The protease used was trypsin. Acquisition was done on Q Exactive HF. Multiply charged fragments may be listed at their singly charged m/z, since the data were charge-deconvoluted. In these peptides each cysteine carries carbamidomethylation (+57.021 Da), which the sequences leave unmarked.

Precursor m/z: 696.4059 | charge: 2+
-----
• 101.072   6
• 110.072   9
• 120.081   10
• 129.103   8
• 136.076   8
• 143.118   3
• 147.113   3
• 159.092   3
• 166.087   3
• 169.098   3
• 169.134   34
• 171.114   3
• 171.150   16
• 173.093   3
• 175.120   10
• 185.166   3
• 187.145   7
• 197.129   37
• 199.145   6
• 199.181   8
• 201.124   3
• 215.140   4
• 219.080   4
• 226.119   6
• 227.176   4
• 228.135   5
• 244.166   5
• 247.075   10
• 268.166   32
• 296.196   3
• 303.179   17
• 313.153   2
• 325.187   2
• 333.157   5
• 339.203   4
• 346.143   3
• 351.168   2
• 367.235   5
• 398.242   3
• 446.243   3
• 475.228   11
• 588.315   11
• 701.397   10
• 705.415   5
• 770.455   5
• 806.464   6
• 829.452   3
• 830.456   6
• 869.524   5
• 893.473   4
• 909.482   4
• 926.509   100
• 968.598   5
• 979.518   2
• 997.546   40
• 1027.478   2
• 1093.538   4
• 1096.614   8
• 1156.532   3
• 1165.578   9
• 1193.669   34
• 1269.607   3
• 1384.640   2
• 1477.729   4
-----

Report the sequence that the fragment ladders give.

A neutral mass of 1390.797 Da follows from the precursor at m/z 696.4059 with charge 2+.

y ions: C-terminus first, starting mass water plus a proton (19.018):
y1 175.120: +156.102 = R
y 303.179: +128.059 = possibly Q, or A + G (order not shown)
y 475.228: +172.049 = possibly D + G (order not shown)
y 588.315: +113.087 = L/I
y 701.397: +113.082 = L/I
y 829.452: +128.055 = Q
y 926.509: +97.057 = P
y 997.546: +71.037 = A
y 1096.614: +99.068 = V
y 1193.669: +97.055 = P
Step from the last y ion to MH+: 198.14 = perhaps V + V

b ladder (N-terminus first), start = proton (1.007):
b2 199.145: +198.138 = perhaps V + V
b3 296.196: +97.051 = P

These steps get as far as <198.138>PVAPQLL<172.049><128.059>R, leaving the gaps open. Any L could be I.

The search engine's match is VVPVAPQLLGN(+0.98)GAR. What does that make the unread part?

198.138 Da is VV, whose residues add up to 198.137.
172.049 Da is GN(+0.98), whose residues add up to 172.048.
128.059 Da is GA, whose residues add up to 128.059.
Whole peptide: calculated 1390.793 Da, measured 1390.797.

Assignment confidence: secure
Labelled peaks:
imm(Q): 101.07
int(VA-CO): 143.12
int(AP): 169.10
int(VP-CO): 169.13
int(VA): 171.11
a2: 171.15
y1: 175.12
int(VP): 197.13
b2: 199.15
int(LL-CO): 199.18
int(PQ): 226.12
int(LL): 227.18
int(PVA): 268.17
b3: 296.20
y3: 303.18
int(PQL): 339.20
int(VPVA): 367.24
y5: 475.23
y6: 588.32
y7: 701.40
y8: 829.45
y9-NH3: 909.48
y9: 926.51
y10: 997.55
y11: 1096.61
y12: 1193.67